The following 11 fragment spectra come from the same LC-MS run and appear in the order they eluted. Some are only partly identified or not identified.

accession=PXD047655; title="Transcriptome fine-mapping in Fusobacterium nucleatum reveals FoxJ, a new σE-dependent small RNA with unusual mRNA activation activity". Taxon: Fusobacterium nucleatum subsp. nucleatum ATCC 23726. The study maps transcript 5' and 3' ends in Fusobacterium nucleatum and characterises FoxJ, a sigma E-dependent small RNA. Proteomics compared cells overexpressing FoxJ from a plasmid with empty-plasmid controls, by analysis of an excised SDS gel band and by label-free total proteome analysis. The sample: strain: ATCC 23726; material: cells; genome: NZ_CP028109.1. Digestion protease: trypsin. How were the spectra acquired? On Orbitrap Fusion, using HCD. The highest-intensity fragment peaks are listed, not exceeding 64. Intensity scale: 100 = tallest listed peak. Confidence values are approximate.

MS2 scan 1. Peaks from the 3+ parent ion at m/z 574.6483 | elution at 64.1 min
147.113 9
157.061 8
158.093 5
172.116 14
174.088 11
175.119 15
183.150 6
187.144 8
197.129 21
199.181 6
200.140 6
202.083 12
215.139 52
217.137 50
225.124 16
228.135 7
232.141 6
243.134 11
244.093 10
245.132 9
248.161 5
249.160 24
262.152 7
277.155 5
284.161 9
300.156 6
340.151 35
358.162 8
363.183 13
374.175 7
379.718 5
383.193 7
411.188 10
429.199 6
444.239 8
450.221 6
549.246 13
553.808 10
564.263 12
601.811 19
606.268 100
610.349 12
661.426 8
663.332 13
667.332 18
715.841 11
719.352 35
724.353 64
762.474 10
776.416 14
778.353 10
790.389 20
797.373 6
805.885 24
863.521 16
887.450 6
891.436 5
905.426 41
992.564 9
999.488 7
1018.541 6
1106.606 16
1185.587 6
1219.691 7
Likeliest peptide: NSSTLLNETTGK(+14.02)ITTK
Chance of being right: 35%
Explained peaks:
147.113: y1
174.088: a2
202.083: b2
248.161: y2
553.808: y10++
610.349: y11++
661.426: y6
762.474: y7
863.521: y8
992.564: y9
1106.606: y10
1219.691: y11

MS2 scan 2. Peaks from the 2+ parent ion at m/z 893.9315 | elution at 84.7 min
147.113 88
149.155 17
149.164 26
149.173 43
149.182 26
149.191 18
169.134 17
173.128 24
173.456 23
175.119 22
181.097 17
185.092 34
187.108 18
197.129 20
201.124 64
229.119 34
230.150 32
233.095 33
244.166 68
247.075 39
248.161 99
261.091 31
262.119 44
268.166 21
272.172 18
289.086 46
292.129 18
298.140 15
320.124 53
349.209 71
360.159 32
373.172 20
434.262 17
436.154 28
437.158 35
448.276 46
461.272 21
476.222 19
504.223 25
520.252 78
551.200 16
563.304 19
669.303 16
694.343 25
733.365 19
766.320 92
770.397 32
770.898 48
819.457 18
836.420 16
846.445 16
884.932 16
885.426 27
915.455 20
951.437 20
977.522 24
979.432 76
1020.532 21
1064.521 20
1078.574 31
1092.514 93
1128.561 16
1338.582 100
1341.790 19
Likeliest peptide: MDTRFN(+0.98)GGVIMDVTTK at M+1
Chance of being right: 90%
Mods: deamidation on N6 | Formula: C75H124N20O26S2 | Intensity explained: 54%
Explained peaks:
147.113: y1
173.128: internal-VT-CO
201.124: internal-VT
230.150: y2-H2O
247.075: b2
248.161: y2
320.124: a3
349.209: y3
360.159: internal-IMD
448.276: y4
504.223: b4
520.252: internal-DTRF
563.304: y5
694.343: y6
766.320: b6
770.397: y14++
770.898: y14++ isotope
951.437: a9
979.432: b9
1020.532: y10
1064.521: a10
1092.514: b10
1338.582: b12

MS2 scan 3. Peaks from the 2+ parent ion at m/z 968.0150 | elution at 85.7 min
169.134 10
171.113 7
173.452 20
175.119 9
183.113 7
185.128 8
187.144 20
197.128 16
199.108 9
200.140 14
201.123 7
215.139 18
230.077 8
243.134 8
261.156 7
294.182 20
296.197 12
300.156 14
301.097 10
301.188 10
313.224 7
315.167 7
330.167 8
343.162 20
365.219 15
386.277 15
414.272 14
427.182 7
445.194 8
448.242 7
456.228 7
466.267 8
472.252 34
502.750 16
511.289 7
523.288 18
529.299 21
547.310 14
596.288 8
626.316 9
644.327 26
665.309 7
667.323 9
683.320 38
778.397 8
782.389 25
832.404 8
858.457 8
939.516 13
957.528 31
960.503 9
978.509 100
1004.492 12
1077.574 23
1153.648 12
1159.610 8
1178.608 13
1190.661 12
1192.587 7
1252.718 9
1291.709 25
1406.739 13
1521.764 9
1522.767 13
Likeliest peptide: KATIDN(+0.98)TIVPVVC(+57.02)GTAFK
Chance of being right: 99%
Mods: deamidation on N6 and carbamidomethylation on C13 | Formula: C86H143N21O27S | Error: -1.5 ppm | Intensity explained: 68%
Explained peaks:
169.134: internal-VP-CO
183.113: b2-NH3
187.144: internal-TI-CO
197.128: internal-VP
200.140: b2
215.139: internal-TI
294.182: y2
296.197: internal-VPV
301.188: b3
330.167: internal-TID
365.219: y3
386.277: a4
414.272: b4
445.194: internal-TIDN(+0.98)
456.228: internal-PVVC(+57.02)
466.267: y4
511.289: b5-H2O
523.288: y5
529.299: b5
626.316: b6-H2O
644.327: b6
665.309: y6-H2O
683.320: y6
782.389: y7
858.457: b8
939.516: b9-H2O
957.528: b9
960.503: y9-H2O
978.509: y9
1077.574: y10
1153.648: b11
1190.661: y11
1252.718: b12
1291.709: y12
1406.739: y13
1521.764: y14
1522.767: y14 isotope

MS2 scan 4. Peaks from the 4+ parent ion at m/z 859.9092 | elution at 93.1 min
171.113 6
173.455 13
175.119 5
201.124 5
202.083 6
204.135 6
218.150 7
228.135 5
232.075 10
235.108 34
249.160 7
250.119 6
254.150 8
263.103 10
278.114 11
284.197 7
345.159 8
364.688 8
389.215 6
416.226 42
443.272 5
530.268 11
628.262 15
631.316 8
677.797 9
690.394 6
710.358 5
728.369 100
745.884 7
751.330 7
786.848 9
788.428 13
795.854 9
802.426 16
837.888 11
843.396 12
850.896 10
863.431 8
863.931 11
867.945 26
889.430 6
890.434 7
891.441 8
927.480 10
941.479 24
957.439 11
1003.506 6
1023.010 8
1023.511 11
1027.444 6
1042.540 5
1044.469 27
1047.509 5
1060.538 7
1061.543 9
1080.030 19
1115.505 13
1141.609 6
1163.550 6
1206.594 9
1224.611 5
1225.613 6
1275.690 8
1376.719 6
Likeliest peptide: IGISNPTKLEAHN(+0.98)GGLMFYNYASNDPTNPSGR
Chance of being right: 75%
Other candidates: IGISN(+0.98)PTKLEAHNGGLMFYNYASNDPTNPSGR (confidence 10%)
Explained peaks under the best match:
171.113: b2
175.119: y1
201.124: internal-IS
202.083: internal-SN
228.135: internal-GGL
235.108: internal-YA
250.119: internal-YN-CO
278.114: internal-YN
284.197: b3
364.688: y7++
416.226: y4
530.268: y5
631.316: y6
710.358: y7-H2O
728.369: y7
745.884: b15++
802.426: b16++
843.396: y8
867.945: b17++
941.479: b18++
957.439: y9
1023.010: b19++
1023.511: b19++ isotope
1027.444: y10-NH3
1044.469: y10
1080.030: b20++
1115.505: y11
1376.719: b13

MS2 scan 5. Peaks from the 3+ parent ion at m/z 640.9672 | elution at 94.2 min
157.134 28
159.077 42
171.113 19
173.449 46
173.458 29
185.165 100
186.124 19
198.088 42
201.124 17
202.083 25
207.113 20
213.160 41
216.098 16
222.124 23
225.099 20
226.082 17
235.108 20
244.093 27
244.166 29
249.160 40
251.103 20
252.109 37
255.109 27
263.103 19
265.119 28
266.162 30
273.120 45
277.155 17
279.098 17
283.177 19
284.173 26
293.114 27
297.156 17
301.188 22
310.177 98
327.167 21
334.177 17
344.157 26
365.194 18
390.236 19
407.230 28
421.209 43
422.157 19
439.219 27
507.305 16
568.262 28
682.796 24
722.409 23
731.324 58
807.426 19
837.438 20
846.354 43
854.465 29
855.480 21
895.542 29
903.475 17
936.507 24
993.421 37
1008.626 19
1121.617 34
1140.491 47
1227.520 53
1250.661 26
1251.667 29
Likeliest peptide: GTGILNHSFFDYEEYK at M+1
Chance of being right: 99%
Mods: none | Formula: C89H122N20O28 | Intensity explained: 32%
Explained peaks:
159.077: b2
198.088: b3-H2O
216.098: b3
310.177: y2
365.194: internal-LNH
421.209: y3-H2O
422.157: internal-YEE
439.219: y3
568.262: y4
682.796: y10++
731.324: y5
846.354: y6
993.421: y7
1140.491: y8
1227.520: y9

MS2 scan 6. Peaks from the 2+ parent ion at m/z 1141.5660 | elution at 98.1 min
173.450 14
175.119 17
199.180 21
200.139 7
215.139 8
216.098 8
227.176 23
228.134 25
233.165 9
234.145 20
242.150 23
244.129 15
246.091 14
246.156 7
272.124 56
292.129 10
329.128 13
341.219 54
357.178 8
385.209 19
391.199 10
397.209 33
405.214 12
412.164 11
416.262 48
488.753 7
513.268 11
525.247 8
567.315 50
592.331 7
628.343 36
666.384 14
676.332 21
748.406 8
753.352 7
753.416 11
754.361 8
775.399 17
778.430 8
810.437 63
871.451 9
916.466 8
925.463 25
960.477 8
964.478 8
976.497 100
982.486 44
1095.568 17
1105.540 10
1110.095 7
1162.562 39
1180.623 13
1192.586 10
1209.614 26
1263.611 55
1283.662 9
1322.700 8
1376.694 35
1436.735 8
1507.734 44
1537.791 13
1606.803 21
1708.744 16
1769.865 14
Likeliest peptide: DGVIQYVMLTGEPGH(+57.02)PDAVAR
Chance of being right: 70%
Explained peaks:
175.119: y1
215.139: internal-LT
242.150: internal-IQ
244.129: a3
246.156: y2
272.124: b3
292.129: internal-QY
341.219: internal-VIQ
357.178: internal-DAVA
385.209: b4
391.199: internal-QYV
405.214: internal-IQY
416.262: y4
513.268: b5
628.343: y6
676.332: b6
775.399: b7
976.497: y9
1105.540: y10
1162.562: y11
1263.611: y12
1376.694: y13
1507.734: y14
1606.803: y15
1769.865: y16

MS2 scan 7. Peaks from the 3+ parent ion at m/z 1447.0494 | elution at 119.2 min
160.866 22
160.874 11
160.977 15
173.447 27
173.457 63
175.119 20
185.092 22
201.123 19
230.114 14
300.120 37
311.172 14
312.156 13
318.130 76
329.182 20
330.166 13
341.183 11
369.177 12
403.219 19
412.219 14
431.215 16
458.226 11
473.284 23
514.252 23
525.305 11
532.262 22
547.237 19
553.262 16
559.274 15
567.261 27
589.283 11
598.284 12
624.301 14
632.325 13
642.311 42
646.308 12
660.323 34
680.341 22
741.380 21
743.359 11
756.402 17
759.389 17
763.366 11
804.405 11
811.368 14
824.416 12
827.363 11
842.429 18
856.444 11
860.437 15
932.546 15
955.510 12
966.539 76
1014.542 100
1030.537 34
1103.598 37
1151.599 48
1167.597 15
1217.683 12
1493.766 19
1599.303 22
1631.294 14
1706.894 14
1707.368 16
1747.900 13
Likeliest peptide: no reliable match

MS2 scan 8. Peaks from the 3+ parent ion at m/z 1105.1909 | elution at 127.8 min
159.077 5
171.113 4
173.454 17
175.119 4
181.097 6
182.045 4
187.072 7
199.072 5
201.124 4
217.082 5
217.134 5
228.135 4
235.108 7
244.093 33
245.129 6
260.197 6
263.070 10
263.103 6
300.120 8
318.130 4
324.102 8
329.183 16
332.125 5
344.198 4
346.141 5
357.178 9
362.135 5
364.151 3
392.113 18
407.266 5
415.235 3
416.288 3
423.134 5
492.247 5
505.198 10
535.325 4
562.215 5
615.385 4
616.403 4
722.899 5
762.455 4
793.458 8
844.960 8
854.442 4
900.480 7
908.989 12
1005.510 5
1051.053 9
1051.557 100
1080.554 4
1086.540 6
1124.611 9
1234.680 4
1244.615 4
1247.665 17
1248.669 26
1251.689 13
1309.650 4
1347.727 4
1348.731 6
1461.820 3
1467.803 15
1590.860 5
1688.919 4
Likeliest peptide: N(+0.98)AGIYC(+57.02)FDTVYSDVNNLDGFRQEVQFIK
Chance of being right: 85%
Mods: deamidation on N1 and carbamidomethylation on C6 | Formula: C148H217N37O48S | Error: +3.4 ppm | Intensity explained: 19%
Explained peaks:
159.077: a2
187.072: b2
244.093: b3
260.197: y2
329.183: a4
357.178: b4
407.266: y3
535.325: y4
854.442: y14++
1086.540: y18++
1251.689: y10

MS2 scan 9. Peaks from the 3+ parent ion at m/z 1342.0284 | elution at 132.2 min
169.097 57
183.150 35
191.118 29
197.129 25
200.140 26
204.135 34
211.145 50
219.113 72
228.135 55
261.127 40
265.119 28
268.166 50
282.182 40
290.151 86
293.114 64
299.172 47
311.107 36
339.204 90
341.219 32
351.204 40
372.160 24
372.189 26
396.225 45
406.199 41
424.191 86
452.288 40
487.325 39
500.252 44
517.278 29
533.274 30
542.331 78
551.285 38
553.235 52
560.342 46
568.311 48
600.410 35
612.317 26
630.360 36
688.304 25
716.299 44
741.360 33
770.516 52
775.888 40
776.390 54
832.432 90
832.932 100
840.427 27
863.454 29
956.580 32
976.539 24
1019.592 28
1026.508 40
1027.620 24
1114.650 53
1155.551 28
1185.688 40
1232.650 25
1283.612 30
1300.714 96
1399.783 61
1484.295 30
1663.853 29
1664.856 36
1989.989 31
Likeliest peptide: YEIM(+15.99)YIINPTVLEEGREELVNQVNALLTSN(+0.98)GATIAK at M+1
Chance of being right: 60%
Explained peaks:
200.140: y2-H2O
265.119: a2
293.114: b2
406.199: b3
542.331: y6-H2O
553.235: b4
560.342: y6
688.304: a5
716.299: b5
863.454: y9
976.539: y10
1484.295: y28++

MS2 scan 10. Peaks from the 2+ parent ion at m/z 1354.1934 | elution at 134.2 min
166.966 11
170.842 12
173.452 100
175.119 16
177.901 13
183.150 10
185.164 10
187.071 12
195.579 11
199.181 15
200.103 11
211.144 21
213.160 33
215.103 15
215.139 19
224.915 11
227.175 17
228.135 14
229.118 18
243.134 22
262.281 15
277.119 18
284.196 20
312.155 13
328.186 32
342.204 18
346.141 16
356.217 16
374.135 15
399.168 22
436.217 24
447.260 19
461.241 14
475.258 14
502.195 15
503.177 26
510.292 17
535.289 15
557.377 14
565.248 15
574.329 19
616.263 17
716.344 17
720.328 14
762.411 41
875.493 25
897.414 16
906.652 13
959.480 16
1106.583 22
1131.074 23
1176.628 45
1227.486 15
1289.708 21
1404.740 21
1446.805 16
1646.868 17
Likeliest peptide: GVGSKQN(+0.98)FELLEDLATEIGGIVSSSR
Chance of being right: 65%
Other candidates: GVGSKQ(+0.98)NFELLEDLATEIGGIVSSSR (confidence 20%); GVGSKQNFELLEDLATEIGGIVSSSR at M+1 (confidence 5%)
Explained peaks under the best match:
175.119: y1
228.135: internal-IGG
356.217: internal-ELL
436.217: y4
535.289: y5
762.411: y8
875.493: y9
1131.074: y21-H2O++
1176.628: y12
1289.708: y13
1404.740: y14
1646.868: y16

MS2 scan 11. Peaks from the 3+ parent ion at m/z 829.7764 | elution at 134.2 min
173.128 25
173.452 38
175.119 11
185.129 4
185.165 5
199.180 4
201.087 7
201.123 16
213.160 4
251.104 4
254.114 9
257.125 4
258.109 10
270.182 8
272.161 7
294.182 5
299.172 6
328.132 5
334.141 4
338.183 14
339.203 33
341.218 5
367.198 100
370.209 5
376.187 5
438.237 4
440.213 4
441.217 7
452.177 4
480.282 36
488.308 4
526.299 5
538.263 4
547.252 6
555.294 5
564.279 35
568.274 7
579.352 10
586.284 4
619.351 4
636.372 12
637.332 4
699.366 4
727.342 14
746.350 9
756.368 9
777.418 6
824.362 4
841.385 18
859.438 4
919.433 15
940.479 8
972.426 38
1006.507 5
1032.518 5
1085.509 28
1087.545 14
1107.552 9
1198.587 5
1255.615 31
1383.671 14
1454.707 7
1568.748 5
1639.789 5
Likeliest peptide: VD(-18.01)GLLVGVIANAQGLLMNYPEYR
Chance of being right: 85%
Mods: dehydration on D2 | Formula: C113H179N29O32S | Error: +3.3 ppm | Intensity explained: 64%
Explained peaks:
175.119: y1
185.129: internal-IA
185.165: internal-LV-CO
213.160: internal-LV
254.114: b3
257.125: internal-ANA
270.182: internal-LVG
299.172: internal-IAN
338.183: y2
339.203: a4
341.218: internal-GVIA
367.198: b4
370.209: internal-IANA
480.282: b5
547.252: y4-NH3
564.279: y4
579.352: b6
636.372: b7
727.342: y5
824.362: y6-NH3
841.385: y6
972.426: y7
1085.509: y8
1198.587: y9
1255.615: y10
1383.671: y11
1454.707: y12
1568.748: y13
1639.789: y14